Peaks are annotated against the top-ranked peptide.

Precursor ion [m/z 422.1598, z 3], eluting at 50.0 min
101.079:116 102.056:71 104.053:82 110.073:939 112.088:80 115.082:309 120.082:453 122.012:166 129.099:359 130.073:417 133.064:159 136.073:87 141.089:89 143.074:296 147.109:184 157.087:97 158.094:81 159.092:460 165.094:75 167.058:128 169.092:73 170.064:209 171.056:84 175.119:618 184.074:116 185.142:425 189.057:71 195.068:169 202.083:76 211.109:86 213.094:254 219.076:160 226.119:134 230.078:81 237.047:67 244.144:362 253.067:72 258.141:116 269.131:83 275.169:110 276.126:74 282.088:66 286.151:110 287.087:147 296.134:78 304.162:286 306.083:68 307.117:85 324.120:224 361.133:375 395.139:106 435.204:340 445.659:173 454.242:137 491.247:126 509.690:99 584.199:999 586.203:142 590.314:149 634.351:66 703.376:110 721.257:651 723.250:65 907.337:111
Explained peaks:
  175.119 y1
  304.162 y2
  435.204 y3
  584.199 y4
  721.257 y5
  361.133 y5^2
  907.337 y6
  230.078 b2
  158.094 y1-17
  286.151 y2-18
  445.659 y6-17^2
  509.690 y7-17^2
  202.083 a2
  102.056 E immonium
  104.053 M immonium
  110.073 H immonium
  112.088 R-17 immonium
  159.092 W immonium
First choice: NDQWHC[Methylthio]MER
Posterior probability: 0.99
Chemical formula: C50H73N17O16S3
Monoisotopic mass: 1263.4583 Da
Bonds covered: 7 of 8
Order taken from the database: N1-D2

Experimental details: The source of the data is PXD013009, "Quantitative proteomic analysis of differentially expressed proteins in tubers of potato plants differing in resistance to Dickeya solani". Sample: Solanum tuberosum. Conditions of this sample: material: tuber tissue. Proteins were cut into peptides with trypsin. Run on Q Exactive.